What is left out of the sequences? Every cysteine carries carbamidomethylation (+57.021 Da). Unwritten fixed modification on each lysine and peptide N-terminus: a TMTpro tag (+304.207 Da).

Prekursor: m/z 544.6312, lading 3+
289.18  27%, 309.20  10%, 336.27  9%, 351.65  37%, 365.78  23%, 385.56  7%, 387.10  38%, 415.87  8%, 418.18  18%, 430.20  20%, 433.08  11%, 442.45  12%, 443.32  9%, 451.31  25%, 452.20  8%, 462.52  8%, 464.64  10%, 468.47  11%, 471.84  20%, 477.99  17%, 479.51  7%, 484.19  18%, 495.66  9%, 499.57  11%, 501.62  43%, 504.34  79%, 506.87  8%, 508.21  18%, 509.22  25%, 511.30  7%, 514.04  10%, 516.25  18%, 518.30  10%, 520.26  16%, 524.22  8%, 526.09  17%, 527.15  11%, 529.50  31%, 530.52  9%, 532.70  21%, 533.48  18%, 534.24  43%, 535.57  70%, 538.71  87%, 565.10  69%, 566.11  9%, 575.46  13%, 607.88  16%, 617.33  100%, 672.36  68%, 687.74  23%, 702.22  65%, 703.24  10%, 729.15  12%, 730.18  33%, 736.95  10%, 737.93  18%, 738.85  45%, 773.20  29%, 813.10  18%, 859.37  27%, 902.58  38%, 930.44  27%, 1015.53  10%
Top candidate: QALIEAHFENR
ID confidence: secure
Intensity explained: 55%
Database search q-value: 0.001
Source protein: Troponin T, cardiac muscle (TNNT2, P45379)
Residues: 113-123
Observed mass: 1630.872 Da
Peak labels: 289.18 -> y2; 351.65 -> y5++; 387.10 -> y6++; 418.18 -> y3; 430.20 -> b5++; 433.08 -> b1; 504.34 -> b2; 508.21 -> y8++; 534.24 -> b7++; 538.71 -> parent-H2O+++; 565.10 -> y4; 566.11 -> y4 isotope; 607.88 -> b8++; 617.33 -> b3; 672.36 -> b9++; 702.22 -> y5; 703.24 -> y5 isotope; 729.15 -> b10++; 730.18 -> b4; 773.20 -> y6; 859.37 -> b5; 930.44 -> b6; 1015.53 -> y8

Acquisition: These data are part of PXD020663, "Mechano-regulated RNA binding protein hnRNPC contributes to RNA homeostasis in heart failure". Organism of origin: Homo sapiens. The study asks how extracellular matrix remodelling in heart failure changes the RNA-binding protein hnRNPC, its localisation to the sarcomeric Z-disk, and alternative splicing. The proteomics part uses hnRNPC immunoprecipitation and TMT-labelled quantitative proteomics. Protease used: trypsin. How were the spectra acquired? On Orbitrap Fusion Lumos, using CID. MS2 resolution: low (0.5 m/z tolerance).